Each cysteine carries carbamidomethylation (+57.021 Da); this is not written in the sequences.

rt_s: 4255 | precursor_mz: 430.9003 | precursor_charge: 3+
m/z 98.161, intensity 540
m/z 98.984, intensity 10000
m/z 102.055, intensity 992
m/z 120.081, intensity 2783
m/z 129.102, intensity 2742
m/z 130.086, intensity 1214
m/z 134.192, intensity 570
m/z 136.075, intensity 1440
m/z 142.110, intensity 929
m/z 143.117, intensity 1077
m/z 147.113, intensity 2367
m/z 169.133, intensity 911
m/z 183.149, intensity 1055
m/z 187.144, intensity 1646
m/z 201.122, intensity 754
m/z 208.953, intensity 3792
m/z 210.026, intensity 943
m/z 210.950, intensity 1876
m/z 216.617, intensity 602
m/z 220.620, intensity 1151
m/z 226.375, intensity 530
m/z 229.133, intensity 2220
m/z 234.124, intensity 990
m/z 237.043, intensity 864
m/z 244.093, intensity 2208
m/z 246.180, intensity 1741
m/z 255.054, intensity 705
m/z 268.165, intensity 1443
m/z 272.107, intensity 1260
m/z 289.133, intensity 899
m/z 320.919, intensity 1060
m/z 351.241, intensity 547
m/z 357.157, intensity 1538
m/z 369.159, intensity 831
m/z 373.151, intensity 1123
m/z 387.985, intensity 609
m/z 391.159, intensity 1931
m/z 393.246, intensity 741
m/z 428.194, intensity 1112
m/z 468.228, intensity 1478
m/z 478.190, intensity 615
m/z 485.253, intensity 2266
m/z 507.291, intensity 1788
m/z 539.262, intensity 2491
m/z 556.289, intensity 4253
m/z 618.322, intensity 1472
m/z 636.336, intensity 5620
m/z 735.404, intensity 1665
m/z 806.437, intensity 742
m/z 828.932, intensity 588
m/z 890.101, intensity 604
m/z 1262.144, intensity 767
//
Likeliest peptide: KCPVAVENFVK [almost certain]
Modifications: only the fixed ones | Elemental formula: C58H95N15O16S | Monoisotopic mass: 1289.6802 Da | Error: -0.9 ppm | Bond coverage: 8 of 10 | Measured neutral mass: 1289.679 Da | Residues whose order the peaks leave open: K1-C2, P3-V4
Assigned peaks: 102.055 -> imm(E); 120.081 -> imm(F); 129.102 -> y1-H2O; 130.086 -> y1-NH3; 147.113 -> y1; 234.124 -> b4-H2O++; 244.093 -> EN internal; 246.180 -> y2; 268.165 -> PVA internal; 272.107 -> b2-NH3; 289.133 -> b2; 357.157 -> CPV internal; 369.159 -> b3-NH3; 373.151 -> ENF-H2O internal; 391.159 -> ENF internal; 393.246 -> y3; 428.194 -> CPVA internal; 468.228 -> b4-NH3; 485.253 -> b4; 507.291 -> y4; 539.262 -> b5-NH3; 556.289 -> b5; 618.322 -> y5-H2O; 636.336 -> y5; 735.404 -> y6; 806.437 -> y7

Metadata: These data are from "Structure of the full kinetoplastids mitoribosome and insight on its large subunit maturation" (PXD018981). The study covers Leishmania tarentolae and Trypanosoma cruzi cruzi. The proteins underwent trypsin digestion. Measured on Q Exactive.